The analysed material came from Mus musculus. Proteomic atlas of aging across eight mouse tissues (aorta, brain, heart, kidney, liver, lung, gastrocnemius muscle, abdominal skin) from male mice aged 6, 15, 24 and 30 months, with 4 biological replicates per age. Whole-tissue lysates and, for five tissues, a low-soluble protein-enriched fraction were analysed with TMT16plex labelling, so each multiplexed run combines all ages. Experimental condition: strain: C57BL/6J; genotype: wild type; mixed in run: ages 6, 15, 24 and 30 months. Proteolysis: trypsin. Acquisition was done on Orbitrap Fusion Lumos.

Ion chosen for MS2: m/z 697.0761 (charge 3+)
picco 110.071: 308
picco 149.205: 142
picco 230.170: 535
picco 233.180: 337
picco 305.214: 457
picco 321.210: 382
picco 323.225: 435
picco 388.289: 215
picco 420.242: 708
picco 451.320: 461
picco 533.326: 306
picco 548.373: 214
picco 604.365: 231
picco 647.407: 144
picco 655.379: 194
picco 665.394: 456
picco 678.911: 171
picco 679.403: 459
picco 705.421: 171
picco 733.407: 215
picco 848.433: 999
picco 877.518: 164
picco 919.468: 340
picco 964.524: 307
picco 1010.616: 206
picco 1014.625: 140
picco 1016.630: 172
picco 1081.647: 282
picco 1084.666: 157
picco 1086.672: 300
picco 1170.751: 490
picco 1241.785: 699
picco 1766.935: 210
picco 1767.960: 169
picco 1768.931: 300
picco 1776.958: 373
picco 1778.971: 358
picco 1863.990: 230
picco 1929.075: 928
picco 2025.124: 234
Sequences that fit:
#1 [TMTpro]-DLAEDAPW[Trp->Kynurenin]K[TMTpro]K[TMTpro] - very likely, 90%
Formula: C76[13C]21H156N16[15N]6O27
Precursor error: +1.3 ppm
Intensity explained: 37%
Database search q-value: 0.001
Neutral mass: 2088.206 Da
Order not shown by the fragments: P7-K9
Fragment ions: 305.21 [intact tag], 420.24 [b1], 451.32 [y1], 533.33 [b2], 604.37 [b3], 678.91 [y6²⁺], 733.41 [b4], 848.43 [b5], 919.47 [b6], 1170.75 [y4], 1241.79 [y5]